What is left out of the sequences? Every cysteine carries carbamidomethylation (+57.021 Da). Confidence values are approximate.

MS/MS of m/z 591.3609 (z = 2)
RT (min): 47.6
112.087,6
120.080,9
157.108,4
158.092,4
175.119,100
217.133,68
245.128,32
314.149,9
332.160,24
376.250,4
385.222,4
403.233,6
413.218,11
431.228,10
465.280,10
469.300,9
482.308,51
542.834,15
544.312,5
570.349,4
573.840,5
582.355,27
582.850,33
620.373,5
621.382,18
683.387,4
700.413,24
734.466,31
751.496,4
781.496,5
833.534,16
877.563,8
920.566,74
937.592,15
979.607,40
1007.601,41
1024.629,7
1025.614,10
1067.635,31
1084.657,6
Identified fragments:
* 175.119 = y1 +R
* 482.308 = y4 +PPL
* 751.496 = y6 +IR
* 376.250 = y6++
* 937.592 = y8 +SV
* 469.300 = y8++
* 1084.657 = y9 +F
* 542.834 = y9++
* 245.128 = b2 +PF
* 332.160 = b3 +S
* 431.228 = b4 +V
* 544.312 = b5 +I
* 700.413 = b6 +R
* 1007.601 = b9 +PPL
* 157.108 = y1-H2O
* 158.092 = y1-NH3
* 465.280 = y4-NH3
* 621.382 = y5-NH3
* 734.466 = y6-NH3
* 833.534 = y7-NH3
* 920.566 = y8-NH3
* 1067.635 = y9-NH3
* 314.149 = b3-H2O
* 413.218 = b4-H2O
* 683.387 = b6-NH3
* 217.133 = a2
* 403.233 = a4
* 979.607 = a9
* 582.355 = prec-H2O++
* 582.850 = prec-NH3++
* 112.087 = imm(R-NH3)
* 120.080 = imm(F)
Putative peptide: PFSVIRPPLR
P(correct): 99%
PTMs: none | Precursor error: -0.7 ppm | Explained intensity: 94% | Backbone bonds with an ion: 7 of 9 | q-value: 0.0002 | Observed mass: 1180.707 Da

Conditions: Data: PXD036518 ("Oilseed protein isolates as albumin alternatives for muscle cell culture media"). Digestion: trypsin. Spectra were acquired by HCD fragmentation; the instrument was Orbitrap Exploris 480.